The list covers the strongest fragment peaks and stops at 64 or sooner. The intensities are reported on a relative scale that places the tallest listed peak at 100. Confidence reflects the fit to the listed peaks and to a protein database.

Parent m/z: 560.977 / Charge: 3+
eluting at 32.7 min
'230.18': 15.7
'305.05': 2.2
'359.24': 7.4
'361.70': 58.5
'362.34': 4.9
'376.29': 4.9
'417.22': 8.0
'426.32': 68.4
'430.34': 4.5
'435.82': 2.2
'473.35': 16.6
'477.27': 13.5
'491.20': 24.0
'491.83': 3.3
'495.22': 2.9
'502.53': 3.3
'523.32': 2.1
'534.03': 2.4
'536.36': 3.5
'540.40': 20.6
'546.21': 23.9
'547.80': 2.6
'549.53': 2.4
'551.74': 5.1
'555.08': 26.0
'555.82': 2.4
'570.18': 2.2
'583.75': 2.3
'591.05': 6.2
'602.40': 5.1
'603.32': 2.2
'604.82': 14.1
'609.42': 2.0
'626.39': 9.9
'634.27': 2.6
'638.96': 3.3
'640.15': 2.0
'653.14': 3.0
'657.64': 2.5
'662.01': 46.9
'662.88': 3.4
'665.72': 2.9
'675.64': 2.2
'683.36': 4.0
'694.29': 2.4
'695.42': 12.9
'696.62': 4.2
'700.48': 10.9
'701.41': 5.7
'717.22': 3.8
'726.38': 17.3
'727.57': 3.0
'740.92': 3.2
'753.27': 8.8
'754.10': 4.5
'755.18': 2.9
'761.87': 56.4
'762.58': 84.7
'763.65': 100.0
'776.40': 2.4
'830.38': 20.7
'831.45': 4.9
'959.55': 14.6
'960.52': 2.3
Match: no reliable match

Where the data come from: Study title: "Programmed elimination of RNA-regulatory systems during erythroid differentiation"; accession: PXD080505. Species in the dataset: Homo sapiens and Mus musculus. Experimental condition: material: sorted blood reticulocytes; method: TMT multiplexed, SPS-MS3 with FAIMS; fraction: BPRP fraction 08. The digest was prepared with trypsin. The fragments were produced by CID. Expect fragment mass errors of up to 0.5 m/z.